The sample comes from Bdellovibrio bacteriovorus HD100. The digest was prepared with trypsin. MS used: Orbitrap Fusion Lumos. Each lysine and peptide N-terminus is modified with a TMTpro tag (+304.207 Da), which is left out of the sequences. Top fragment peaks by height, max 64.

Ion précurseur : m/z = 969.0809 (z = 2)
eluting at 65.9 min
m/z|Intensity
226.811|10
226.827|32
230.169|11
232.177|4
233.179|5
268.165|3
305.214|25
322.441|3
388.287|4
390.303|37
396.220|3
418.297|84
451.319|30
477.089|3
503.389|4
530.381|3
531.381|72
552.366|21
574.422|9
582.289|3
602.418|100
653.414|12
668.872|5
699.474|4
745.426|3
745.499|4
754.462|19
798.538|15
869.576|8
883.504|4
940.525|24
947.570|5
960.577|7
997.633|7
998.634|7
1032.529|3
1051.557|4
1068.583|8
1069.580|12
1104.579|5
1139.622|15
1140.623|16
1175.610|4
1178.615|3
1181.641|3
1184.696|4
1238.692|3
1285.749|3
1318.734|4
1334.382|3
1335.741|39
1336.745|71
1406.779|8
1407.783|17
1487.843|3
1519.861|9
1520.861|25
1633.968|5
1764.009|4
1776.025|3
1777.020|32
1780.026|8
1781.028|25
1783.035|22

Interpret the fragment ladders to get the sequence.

With m/z 969.0809 and charge 2+, the precursor has a neutral mass of 1936.147 Da.

y series, reading in from the C-terminus, initial value water plus a proton (19.018):
y1 451.319: +432.301 = K(+304.21)
y2 552.366: +101.047 = T
y3 653.414: +101.048 = T
y4 754.462: +101.048 = T
y5 883.504: +129.042 = E
y6 940.525: +57.021 = G
y7 1068.583: +128.058 = Q
y8 1139.622: +71.039 = A
y9 1238.692: +99.070 = V
y10 1335.741: +97.049 = P
y11 1406.779: +71.038 = A
y12 1519.861: +113.082 = L/I
The whole peptide (MH+) lies 417.29 above the last y ion, matching L/I with the terminal +304.21

The b ions, taken from the N-terminus, build up from a proton (1.007):
b1 418.297: +417.290 = L/I with the terminal +304.21
b2 531.381: +113.084 = L/I
b3 602.418: +71.037 = A
b4 699.474: +97.056 = P
b5 798.538: +99.064 = V
b6 869.576: +71.038 = A
b7 997.633: +128.057 = Q

Answer: the peptide is ILAPVAQGETTTK, with calculated mass 1936.149 Da. The steps do not tell L from I, so the letters chosen there are not shown by the ladders.

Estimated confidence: confident, 99%
Peak assignments: 268.165 internal-APV, 305.214 whole tag, 390.303 a1+, 396.220 internal-PVAQ, 418.297 b1+, 451.319 y1+, 503.389 a2+, 531.381 b2+, 552.366 y2+, 574.422 a3+, 582.289 internal-PVAQGE, 602.418 b3+, 653.414 y3+, 699.474 b4+, 754.462 y4+, 798.538 b5+, 869.576 b6+, 883.504 y5+, 940.525 y6+, 997.633 b7+, 998.634 b7+ iso1, 1051.557 y7-NH3+, 1068.583 y7+, 1139.622 y8+, 1140.623 y8+ iso1, 1238.692 y9+, 1335.741 y10+, 1406.779 y11+, 1519.861 y12+